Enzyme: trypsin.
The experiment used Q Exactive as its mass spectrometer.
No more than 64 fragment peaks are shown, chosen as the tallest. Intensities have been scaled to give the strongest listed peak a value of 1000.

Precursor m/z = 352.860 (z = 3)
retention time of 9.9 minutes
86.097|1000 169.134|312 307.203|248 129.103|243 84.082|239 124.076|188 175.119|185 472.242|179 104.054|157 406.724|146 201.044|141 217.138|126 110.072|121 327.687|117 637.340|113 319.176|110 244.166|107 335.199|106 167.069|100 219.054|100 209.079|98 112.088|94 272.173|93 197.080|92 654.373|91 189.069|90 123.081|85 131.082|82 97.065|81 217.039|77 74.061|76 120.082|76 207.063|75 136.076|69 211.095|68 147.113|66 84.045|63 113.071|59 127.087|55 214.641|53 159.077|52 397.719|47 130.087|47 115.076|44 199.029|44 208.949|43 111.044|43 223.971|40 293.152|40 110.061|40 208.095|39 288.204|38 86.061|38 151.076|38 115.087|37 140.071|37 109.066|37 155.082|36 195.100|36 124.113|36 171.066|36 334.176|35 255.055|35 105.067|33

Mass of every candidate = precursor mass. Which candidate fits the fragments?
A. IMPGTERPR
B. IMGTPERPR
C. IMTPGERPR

B, which is IMGTPERPR.

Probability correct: 99%
Ion assignments:
| m/z | ion |
|---|---|
| 74.061 | imm. T |
| 84.045 | imm. E-H2O |
| 86.097 | imm. L/I |
| 104.054 | imm. M |
| 112.088 | imm. R-NH3 |
| 175.119 | y1 |
| 214.641 | y3++ |
| 217.138 | a2 |
| 272.173 | y2 |
| 319.176 | y5-NH3++ |
| 327.687 | y5++ |
| 397.719 | y7-H2O++ |
| 406.724 | y7++ |
| 472.242 | y8++ |
| 637.340 | y5-NH3 |
| 654.373 | y5 |